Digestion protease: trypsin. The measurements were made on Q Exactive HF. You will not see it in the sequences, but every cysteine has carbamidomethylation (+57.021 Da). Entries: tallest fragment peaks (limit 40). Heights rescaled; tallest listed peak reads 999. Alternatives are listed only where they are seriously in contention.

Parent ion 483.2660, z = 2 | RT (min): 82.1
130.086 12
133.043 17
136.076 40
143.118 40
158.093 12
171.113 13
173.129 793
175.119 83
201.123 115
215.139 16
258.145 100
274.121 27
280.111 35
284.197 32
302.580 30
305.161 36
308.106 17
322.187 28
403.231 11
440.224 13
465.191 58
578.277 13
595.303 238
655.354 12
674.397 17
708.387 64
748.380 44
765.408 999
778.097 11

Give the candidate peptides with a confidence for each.
SIGLLCFR
Confidence in the match: 0.99

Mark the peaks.
175.119 is y1 +R, 322.187 is y2 +F, 595.303 is y4 +LC, 708.387 is y5 +L, 765.408 is y6 +G, 201.123 is b2 +SI, 258.145 is b3 +G, 158.093 is y1-NH3, 305.161 is y2-NH3, 465.191 is y3-NH3, 578.277 is y4-NH3, 748.380 is y6-NH3, 173.129 is a2, 143.118 is internal IG-CO, 171.113 is internal IG, 274.121 is internal LC, 280.111 is internal CF-CO, 284.197 is internal IGL, 308.106 is internal CF, 133.043 is imm. C(cam)

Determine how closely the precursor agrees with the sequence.
m/z (calc) = 483.2655; error = +1.1 ppm.